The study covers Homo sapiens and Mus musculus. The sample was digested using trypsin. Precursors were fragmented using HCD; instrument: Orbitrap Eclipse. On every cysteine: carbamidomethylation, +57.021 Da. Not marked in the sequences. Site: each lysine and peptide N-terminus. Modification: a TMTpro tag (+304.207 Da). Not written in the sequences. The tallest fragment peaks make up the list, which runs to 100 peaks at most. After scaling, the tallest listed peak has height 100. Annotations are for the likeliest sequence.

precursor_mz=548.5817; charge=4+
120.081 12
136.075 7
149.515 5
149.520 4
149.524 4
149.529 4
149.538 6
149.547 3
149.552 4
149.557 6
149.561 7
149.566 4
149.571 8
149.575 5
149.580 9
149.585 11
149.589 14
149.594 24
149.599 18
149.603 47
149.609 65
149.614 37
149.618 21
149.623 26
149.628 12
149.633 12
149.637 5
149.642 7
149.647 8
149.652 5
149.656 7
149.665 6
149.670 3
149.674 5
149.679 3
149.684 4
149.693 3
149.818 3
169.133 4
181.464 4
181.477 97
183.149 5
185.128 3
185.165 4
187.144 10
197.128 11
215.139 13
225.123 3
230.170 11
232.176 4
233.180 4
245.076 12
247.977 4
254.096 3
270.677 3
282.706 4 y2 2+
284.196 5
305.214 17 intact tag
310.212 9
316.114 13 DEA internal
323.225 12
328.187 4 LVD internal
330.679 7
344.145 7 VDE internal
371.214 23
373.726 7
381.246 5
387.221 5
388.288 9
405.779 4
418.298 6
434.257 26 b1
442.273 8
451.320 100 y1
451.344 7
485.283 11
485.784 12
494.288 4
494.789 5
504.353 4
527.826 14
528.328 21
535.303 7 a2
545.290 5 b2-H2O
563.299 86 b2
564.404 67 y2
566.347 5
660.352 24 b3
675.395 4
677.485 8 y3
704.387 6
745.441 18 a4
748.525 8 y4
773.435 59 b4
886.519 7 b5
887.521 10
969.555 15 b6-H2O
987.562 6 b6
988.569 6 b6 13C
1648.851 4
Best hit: EEPILTLVDEAIIK
Estimated confidence: high, 99%
Modified residues: only the fixed ones | Elemental formula: C88[13C]14H173N17[15N]4O30 | Calculated monoisotopic mass: 2190.3008 Da | Bonds covered: 10 of 13 | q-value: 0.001 | Source protein: Protein kinase C epsilon type (Prkce, P16054) | Protein positions: 705-718 | Protein's organism: Mus musculus | Precursor neutral mass: 2190.298 Da